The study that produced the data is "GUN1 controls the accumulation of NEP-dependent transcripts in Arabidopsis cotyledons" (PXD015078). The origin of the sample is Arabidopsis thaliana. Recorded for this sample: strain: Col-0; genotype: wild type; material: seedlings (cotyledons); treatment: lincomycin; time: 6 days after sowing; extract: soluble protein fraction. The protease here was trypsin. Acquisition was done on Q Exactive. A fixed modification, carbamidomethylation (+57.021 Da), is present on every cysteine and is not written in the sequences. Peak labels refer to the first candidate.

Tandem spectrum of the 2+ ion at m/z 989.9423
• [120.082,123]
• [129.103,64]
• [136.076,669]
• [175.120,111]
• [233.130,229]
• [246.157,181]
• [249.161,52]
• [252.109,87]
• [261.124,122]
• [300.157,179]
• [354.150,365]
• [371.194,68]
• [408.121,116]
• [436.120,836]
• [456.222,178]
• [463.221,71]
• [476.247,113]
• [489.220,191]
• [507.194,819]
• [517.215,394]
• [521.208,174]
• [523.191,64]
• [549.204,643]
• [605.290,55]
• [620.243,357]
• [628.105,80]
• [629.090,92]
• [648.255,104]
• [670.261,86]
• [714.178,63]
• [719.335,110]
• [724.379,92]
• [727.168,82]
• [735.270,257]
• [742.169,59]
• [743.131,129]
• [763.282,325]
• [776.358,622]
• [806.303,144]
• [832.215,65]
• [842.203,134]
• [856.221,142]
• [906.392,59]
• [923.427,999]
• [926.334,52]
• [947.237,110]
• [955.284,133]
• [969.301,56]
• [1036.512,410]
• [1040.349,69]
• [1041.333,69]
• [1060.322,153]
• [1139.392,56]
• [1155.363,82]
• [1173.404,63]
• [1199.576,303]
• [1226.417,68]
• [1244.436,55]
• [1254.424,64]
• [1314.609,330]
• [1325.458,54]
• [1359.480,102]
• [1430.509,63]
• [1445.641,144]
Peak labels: 120.082 = immonium F, 136.076 = immonium Y, 175.120 = y1, 246.157 = y2, 476.247 = y4, 507.194 = int(PYMD), 605.290 = y5, 670.261 = int(PYMDY), 719.335 = y6, 776.358 = y7, 906.392 = y8-NH3, 923.427 = y8, 1036.512 = y9, 1199.576 = y10, 1314.609 = y11, 1445.641 = y12
Best candidate: CLPYMDYIFGNETEAR (almost certain)
Monoisotopic mass: 1977.8601 Da
Share of listed intensity explained: 42%
Bond coverage: 11 of 15
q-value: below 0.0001
Stretches of unproven order: C1-Y4, T13-E14